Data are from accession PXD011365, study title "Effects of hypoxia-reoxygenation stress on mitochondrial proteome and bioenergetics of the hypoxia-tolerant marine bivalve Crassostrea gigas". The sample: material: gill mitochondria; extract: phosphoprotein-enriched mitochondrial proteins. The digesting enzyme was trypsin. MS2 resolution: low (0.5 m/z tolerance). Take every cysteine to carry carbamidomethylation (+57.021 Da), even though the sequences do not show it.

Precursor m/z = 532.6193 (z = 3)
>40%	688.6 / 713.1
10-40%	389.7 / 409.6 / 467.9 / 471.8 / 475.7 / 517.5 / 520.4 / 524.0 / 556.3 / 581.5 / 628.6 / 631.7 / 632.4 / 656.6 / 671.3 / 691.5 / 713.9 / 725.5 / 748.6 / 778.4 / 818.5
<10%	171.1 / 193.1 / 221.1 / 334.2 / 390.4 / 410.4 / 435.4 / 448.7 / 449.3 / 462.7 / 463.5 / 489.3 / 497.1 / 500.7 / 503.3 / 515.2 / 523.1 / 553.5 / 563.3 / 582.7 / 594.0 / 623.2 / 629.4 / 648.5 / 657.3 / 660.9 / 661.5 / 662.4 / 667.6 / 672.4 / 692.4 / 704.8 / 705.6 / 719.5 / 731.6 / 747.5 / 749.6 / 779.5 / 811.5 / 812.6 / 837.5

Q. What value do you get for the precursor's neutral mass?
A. 1594.836 Da. Working: subtract the proton mass 1.00728 from the m/z, then multiply by 3.

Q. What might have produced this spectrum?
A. GYITGAVGVFQQVEK
Confidence in the match: 0.99

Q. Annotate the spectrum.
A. y4 (503.3), y6 (778.4), y6++ (389.7), y8++ (467.9), y9++ (517.5), y11++ (581.5), y13++ (688.6), b2 (221.1), b3 (334.2), b4 (435.4), b6 (563.3), b7 (662.4), b8 (719.5), b9 (818.5), b13++ (660.9), b14++ (725.5), a2 (193.1), y6 M+1 (779.5)

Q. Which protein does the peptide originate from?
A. Uncharacterized protein (A0A8W8ISU9), residues 304 to 318; number of other genes with the same peptide: 1.

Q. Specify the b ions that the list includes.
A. b2, b3, b4, b6, b7, b8, b9, b13 and b14.